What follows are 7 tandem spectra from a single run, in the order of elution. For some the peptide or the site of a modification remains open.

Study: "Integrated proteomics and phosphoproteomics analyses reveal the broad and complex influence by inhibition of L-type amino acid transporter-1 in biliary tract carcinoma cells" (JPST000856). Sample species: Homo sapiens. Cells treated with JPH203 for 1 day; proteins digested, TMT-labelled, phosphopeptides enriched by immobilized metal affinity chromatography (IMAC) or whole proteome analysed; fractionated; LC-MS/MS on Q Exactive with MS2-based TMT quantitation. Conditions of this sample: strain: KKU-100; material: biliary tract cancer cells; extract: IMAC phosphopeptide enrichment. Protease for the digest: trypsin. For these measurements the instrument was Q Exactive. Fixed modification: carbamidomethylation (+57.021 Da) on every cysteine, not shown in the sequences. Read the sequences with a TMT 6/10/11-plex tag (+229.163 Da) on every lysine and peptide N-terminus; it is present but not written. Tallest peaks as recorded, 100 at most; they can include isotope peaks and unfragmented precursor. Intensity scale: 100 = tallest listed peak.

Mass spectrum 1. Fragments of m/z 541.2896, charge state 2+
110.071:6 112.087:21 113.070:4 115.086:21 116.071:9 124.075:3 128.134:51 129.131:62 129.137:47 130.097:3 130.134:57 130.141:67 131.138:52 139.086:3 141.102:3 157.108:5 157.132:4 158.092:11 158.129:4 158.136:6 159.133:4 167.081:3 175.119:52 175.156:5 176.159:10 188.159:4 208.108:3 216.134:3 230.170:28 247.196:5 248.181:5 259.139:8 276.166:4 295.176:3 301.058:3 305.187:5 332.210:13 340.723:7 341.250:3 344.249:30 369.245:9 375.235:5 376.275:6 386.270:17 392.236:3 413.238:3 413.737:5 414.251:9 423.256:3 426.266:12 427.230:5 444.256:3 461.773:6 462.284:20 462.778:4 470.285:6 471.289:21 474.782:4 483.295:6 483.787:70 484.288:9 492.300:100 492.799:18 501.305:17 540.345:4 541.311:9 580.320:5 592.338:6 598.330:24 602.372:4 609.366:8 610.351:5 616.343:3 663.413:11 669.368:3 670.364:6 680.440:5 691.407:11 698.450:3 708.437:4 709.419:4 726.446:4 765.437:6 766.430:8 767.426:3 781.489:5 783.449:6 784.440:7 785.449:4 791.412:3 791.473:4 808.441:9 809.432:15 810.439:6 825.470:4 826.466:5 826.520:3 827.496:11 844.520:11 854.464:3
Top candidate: RGPS[+79.9663]VTR
Estimated confidence: 99%
PTMs: phosphorylation on S4 | Observed mass: 1080.565 Da
Matched peaks:
m/z 112.087: imm. R-NH3
m/z 128.134: reporter
m/z 129.131: reporter
m/z 129.137: reporter
m/z 130.134: reporter
m/z 130.141: reporter
m/z 131.138: reporter
m/z 157.108: y1-H2O
m/z 158.092: y1-NH3
m/z 175.119: y1
m/z 230.170: tag ion
m/z 259.139: y2-NH3
m/z 276.166: y2
m/z 305.187: b4-H3PO4++
m/z 375.235: y3
m/z 386.270: b1
m/z 426.266: b2-NH3
m/z 444.256: y4-H3PO4
m/z 492.300: precursor-H3PO4++
m/z 492.799: precursor-H3PO4++ isotope
m/z 598.330: y6-H3PO4
m/z 609.366: b4-H3PO4
m/z 708.437: b5-H3PO4

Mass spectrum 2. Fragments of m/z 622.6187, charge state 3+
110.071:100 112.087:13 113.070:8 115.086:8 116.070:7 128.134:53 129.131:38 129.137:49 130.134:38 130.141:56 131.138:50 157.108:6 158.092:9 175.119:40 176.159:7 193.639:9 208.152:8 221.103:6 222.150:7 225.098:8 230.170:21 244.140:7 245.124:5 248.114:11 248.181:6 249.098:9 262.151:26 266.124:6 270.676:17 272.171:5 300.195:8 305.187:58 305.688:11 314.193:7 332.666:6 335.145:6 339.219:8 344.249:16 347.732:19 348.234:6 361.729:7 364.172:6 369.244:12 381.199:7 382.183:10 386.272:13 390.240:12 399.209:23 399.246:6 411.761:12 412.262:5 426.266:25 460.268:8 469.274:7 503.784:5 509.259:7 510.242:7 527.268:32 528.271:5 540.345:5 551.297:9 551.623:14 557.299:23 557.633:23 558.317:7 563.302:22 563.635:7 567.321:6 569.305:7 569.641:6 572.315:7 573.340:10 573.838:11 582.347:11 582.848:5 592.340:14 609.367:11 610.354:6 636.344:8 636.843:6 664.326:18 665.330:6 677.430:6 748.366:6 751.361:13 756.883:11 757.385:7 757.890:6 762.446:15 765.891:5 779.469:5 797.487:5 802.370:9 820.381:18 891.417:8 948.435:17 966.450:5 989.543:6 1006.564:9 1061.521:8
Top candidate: RGPS[+79.9663]LGAS[+79.9663]SHQHSR
Estimated confidence: 85%
Could also be: RGPS[+79.9663]LGASS[+79.9663]HQHSR (confidence 15%)
These differ only in where the modification sits.
PTMs: phosphorylation on S4 and phosphorylation on S8 | Observed mass: 1864.834 Da
Matched peaks, assuming the first:
m/z 110.071: imm. H
m/z 112.087: imm. R-NH3
m/z 128.134: reporter
m/z 129.131: reporter
m/z 129.137: reporter
m/z 130.134: reporter
m/z 130.141: reporter
m/z 131.138: reporter
m/z 157.108: y1-H2O
m/z 158.092: y1-NH3
m/z 175.119: y1
m/z 193.639: b1++
m/z 222.150: b2++
m/z 225.098: SH internal
m/z 230.170: tag ion
m/z 244.140: y2-H2O
m/z 245.124: y2-NH3
m/z 262.151: y2
m/z 266.124: HQ internal
m/z 270.676: b3++
m/z 305.187: b4-H3PO4++
m/z 305.688: b4-H3PO4++ isotope
m/z 332.666: y5++
m/z 361.729: b5-H3PO4++
m/z 381.199: y3-H2O
m/z 382.183: y3-NH3
m/z 386.272: b1
m/z 390.240: b6-H3PO4++
m/z 399.209: y3
m/z 426.266: b2-NH3
m/z 509.259: y4-H2O
m/z 510.242: y4-NH3
m/z 527.268: y4
m/z 528.271: y4 isotope
m/z 540.345: b3
m/z 609.367: b4-H3PO4
m/z 664.326: y5
m/z 665.330: y5 isotope
m/z 751.361: y6
m/z 779.469: b6-H3PO4
m/z 820.381: y7-H3PO4
m/z 891.417: y8-H3PO4
m/z 948.435: y9-H3PO4
m/z 1061.521: y10-H3PO4

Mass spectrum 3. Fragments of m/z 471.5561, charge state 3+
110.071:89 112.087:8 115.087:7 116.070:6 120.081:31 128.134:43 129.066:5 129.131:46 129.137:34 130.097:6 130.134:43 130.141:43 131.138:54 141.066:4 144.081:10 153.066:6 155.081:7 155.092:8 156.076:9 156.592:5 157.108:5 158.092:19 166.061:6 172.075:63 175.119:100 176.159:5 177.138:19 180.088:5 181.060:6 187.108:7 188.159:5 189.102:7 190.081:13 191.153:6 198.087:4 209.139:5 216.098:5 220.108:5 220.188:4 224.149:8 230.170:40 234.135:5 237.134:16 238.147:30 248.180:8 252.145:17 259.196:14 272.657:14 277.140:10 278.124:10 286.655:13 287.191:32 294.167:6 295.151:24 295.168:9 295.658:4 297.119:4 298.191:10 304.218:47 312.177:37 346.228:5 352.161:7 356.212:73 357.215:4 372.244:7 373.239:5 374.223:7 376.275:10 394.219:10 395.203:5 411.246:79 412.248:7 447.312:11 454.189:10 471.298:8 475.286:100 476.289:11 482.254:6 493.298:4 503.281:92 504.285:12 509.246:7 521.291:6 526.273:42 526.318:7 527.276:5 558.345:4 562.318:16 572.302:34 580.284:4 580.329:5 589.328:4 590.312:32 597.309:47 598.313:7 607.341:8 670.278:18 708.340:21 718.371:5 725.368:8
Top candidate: GS[+79.9663]FSQADVHR
Estimated confidence: 95%
PTMs: phosphorylation on S2 | Observed mass: 1411.646 Da
Matched peaks:
m/z 110.071: imm. H
m/z 112.087: imm. R-NH3
m/z 120.081: imm. F
m/z 128.134: reporter
m/z 129.131: reporter
m/z 129.137: reporter
m/z 130.134: reporter
m/z 130.141: reporter
m/z 131.138: reporter
m/z 156.592: y2++
m/z 157.108: y1-H2O
m/z 158.092: y1-NH3
m/z 175.119: y1
m/z 198.087: SQ-H2O internal
m/z 209.139: VH-CO internal
m/z 216.098: SQ internal
m/z 230.170: tag ion
m/z 237.134: VH internal
m/z 259.196: a1
m/z 287.191: b1
m/z 294.167: y2-H2O
m/z 295.151: y2-NH3
m/z 312.177: y2
m/z 352.161: DVH internal
m/z 356.212: b2-H3PO4
m/z 357.215: b2-H3PO4 isotope
m/z 394.219: y3-NH3
m/z 411.246: y3
m/z 412.248: y3 isotope
m/z 454.189: b2
m/z 503.281: b3-H3PO4
m/z 504.285: b3-H3PO4 isotope
m/z 509.246: y4-NH3
m/z 526.273: y4
m/z 527.276: y4 isotope
m/z 580.284: y5-NH3
m/z 590.312: b4-H3PO4
m/z 597.309: y5
m/z 598.313: y5 isotope
m/z 670.278: b4-H2O
m/z 708.340: y6-NH3
m/z 718.371: b5-H3PO4
m/z 725.368: y6

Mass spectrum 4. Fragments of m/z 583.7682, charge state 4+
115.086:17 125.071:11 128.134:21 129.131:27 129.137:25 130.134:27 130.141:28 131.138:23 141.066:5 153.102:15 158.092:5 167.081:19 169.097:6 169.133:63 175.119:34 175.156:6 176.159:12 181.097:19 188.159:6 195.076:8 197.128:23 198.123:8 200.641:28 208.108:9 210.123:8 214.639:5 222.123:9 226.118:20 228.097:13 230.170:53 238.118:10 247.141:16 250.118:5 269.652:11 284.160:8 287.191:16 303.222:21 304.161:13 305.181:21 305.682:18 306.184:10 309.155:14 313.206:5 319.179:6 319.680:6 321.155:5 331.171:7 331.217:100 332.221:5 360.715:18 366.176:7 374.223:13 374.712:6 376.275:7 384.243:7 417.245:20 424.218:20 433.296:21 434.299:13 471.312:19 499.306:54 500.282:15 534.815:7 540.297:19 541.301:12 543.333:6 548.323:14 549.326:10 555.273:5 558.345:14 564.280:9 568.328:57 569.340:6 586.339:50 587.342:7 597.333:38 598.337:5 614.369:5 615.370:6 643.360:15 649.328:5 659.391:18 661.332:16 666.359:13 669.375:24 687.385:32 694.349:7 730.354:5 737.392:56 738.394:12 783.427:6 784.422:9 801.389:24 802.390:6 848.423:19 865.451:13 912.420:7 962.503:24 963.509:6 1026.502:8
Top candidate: TPASTPVSGT[+79.9663]PQAS[+79.9663]PM[+15.9949]IER
Estimated confidence: 75%
Could also be: TPASTPVS[+79.9663]GTPQAS[+79.9663]PM[+15.9949]IER (confidence 25%)
These differ only in where the modification sits.
Observed mass: 2331.044 Da
Matched peaks, assuming the first:
m/z 128.134: reporter
m/z 129.131: reporter
m/z 129.137: reporter
m/z 130.134: reporter
m/z 130.141: reporter
m/z 131.138: reporter
m/z 158.092: y1-NH3
m/z 175.119: y1
m/z 230.170: tag ion
m/z 284.160: PVS internal
m/z 303.222: a1
m/z 304.161: y2
m/z 331.171: y5++
m/z 331.217: b1
m/z 332.221: b1 isotope
m/z 417.245: y3
m/z 471.312: a3
m/z 499.306: b3
m/z 500.282: y4-CH4SO
m/z 558.345: a4
m/z 564.280: y4
m/z 568.328: b4-H2O
m/z 586.339: b4
m/z 587.342: b4 isotope
m/z 597.333: y5-CH4SO
m/z 598.337: y5-CH4SO isotope
m/z 659.391: a5
m/z 661.332: y5
m/z 669.375: b5-H2O
m/z 687.385: b5
m/z 730.354: y6-H3PO4
m/z 801.389: y7-H3PO4
m/z 802.390: y7-H3PO4 isotope
m/z 1026.502: y9-H3PO4

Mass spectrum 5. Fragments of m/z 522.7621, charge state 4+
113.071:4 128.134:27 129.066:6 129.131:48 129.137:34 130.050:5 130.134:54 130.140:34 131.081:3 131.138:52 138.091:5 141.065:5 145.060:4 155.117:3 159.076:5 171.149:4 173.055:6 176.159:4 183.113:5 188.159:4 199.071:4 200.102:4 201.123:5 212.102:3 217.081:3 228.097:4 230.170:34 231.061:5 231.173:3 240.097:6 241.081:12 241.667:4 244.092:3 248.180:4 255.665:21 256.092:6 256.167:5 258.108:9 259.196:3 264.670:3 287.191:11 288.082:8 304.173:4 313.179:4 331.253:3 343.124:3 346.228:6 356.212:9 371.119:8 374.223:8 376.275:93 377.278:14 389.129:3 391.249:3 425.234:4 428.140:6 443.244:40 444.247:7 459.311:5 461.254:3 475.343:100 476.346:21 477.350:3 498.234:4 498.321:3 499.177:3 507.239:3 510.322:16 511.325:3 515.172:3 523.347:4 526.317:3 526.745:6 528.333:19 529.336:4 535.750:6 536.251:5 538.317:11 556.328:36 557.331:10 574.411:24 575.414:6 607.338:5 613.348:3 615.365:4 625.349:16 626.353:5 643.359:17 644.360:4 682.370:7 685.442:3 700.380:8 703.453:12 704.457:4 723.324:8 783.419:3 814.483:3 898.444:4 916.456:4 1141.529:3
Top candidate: GSS[+79.9663]LSGTDDGAQEVVK
Estimated confidence: 75%
Could also be: GSSLS[+79.9663]GTDDGAQEVVK (confidence 15%)
These differ only in where the modification sits.
Observed mass: 2087.019 Da
Matched peaks, assuming the first:
m/z 128.134: reporter
m/z 129.066: GA internal
m/z 129.131: reporter
m/z 129.137: reporter
m/z 130.134: reporter
m/z 130.140: reporter
m/z 131.081: GT-CO internal
m/z 131.138: reporter
m/z 141.065: GT-H2O internal
m/z 145.060: SG internal
m/z 159.076: GT internal
m/z 173.055: DG internal
m/z 183.113: LS-H2O internal
m/z 199.071: TD-H2O internal
m/z 200.102: AQ internal
m/z 201.123: LS internal
m/z 217.081: TD internal
m/z 230.170: tag ion
m/z 231.061: DD internal
m/z 231.173: tag ion isotope
m/z 240.097: QE-H2O internal
m/z 244.092: DGA internal
m/z 258.108: QE internal
m/z 259.196: a1
m/z 287.191: b1
m/z 288.082: DDG internal
m/z 346.228: a2
m/z 356.212: b2-H2O
m/z 374.223: b2
m/z 376.275: y1
m/z 377.278: y1 isotope
m/z 389.129: GTDD internal
m/z 443.244: b3-H3PO4
m/z 444.247: b3-H3PO4 isotope
m/z 475.343: y2
m/z 476.346: y2 isotope
m/z 477.350: y2 2nd isotope
m/z 556.328: b4-H3PO4
m/z 557.331: b4-H3PO4 isotope
m/z 574.411: y3
m/z 575.414: y3 isotope
m/z 643.359: b5-H3PO4
m/z 644.360: b5-H3PO4 isotope
m/z 685.442: y4-H2O
m/z 700.380: b6-H3PO4
m/z 703.453: y4
m/z 704.457: y4 isotope
m/z 723.324: b5-H2O
m/z 814.483: y5-NH3
m/z 916.456: b8-H3PO4

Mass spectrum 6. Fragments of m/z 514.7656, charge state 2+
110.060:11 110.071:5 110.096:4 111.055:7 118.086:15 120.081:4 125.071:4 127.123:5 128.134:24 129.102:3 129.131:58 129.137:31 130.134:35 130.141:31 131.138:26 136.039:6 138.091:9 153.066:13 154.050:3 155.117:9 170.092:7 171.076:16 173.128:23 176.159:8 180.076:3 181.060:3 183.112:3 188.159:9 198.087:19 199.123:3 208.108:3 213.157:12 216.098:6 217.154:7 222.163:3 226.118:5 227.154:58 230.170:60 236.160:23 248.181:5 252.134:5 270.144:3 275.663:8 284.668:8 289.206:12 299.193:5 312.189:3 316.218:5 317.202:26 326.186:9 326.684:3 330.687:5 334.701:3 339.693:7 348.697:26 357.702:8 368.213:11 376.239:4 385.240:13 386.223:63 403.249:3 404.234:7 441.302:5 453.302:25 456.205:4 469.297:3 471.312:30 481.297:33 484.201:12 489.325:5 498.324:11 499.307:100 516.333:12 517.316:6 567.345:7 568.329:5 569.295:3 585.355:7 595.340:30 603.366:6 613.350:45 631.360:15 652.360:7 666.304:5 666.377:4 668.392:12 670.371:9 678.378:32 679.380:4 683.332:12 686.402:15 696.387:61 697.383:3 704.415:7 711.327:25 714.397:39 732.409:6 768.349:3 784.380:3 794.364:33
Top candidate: SS[+79.9663]LNTVV
Estimated confidence: 95%
PTMs: phosphorylation on S2 | Observed mass: 1027.517 Da
Matched peaks:
m/z 118.086: y1
m/z 127.123: reporter
m/z 128.134: reporter
m/z 129.131: reporter
m/z 129.137: reporter
m/z 130.134: reporter
m/z 130.141: reporter
m/z 131.138: reporter
m/z 217.154: y2
m/z 230.170: tag ion
m/z 289.206: a1
m/z 317.202: b1
m/z 386.223: b2-H3PO4
m/z 456.205: a2
m/z 484.201: b2
m/z 499.307: b3-H3PO4
m/z 613.350: b4-H3PO4
m/z 683.332: a4
m/z 711.327: b4
m/z 714.397: b5-H3PO4
m/z 794.364: b5-H2O

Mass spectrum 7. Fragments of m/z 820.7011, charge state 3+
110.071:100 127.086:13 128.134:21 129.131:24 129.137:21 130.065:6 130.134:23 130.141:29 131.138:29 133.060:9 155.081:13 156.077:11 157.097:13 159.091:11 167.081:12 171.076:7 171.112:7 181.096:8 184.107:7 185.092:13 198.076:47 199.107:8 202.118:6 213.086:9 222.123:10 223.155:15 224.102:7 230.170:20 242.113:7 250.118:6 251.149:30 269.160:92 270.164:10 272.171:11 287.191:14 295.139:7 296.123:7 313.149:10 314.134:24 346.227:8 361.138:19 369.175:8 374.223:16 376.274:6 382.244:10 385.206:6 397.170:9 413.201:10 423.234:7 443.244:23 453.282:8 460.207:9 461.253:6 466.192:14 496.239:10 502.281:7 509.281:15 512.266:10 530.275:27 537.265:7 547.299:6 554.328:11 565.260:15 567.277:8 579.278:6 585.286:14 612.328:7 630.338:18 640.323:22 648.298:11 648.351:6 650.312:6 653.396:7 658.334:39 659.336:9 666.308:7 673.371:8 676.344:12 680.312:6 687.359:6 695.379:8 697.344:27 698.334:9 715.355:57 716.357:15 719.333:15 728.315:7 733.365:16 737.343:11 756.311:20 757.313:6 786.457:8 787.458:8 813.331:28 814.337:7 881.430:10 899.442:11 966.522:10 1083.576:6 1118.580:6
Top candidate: GSSSQGPS[+79.9663]QTST[+79.9663]PTDVTAIHL
Estimated confidence: 25%
Could also be: GSSSQGPSQTS[+79.9663]T[+79.9663]PTDVTAIHL (confidence 20%); GSSSQGPSQT[+79.9663]ST[+79.9663]PTDVTAIHL (confidence 20%); GSSS[+79.9663]QGPSQTST[+79.9663]PTDVTAIHL (confidence 10%)
These differ only in where the modification sits.
Observed mass: 2459.081 Da
Matched peaks, assuming the first:
m/z 110.071: imm. H
m/z 128.134: reporter
m/z 129.131: reporter
m/z 129.137: reporter
m/z 130.134: reporter
m/z 130.141: reporter
m/z 131.138: reporter
m/z 230.170: tag ion
m/z 251.149: y2-H2O
m/z 269.160: y2
m/z 270.164: y2 isotope
m/z 287.191: b1
m/z 296.123: PTD-H2O internal
m/z 314.134: PTD internal
m/z 346.227: a2
m/z 374.223: b2
m/z 382.244: y3
m/z 413.201: PTDV internal
m/z 423.234: TAIH internal
m/z 443.244: b3-H2O
m/z 453.282: y4
m/z 461.253: b3
m/z 530.275: b4-H2O
m/z 554.328: y5
m/z 585.286: PTDVTA internal
m/z 648.351: a5
m/z 653.396: y6
m/z 658.334: b5-H2O
m/z 659.336: b5-H2O isotope
m/z 676.344: b5
m/z 715.355: b6-H2O
m/z 716.357: b6-H2O isotope
m/z 733.365: b6
m/z 899.442: b8-H3PO4
m/z 966.522: y9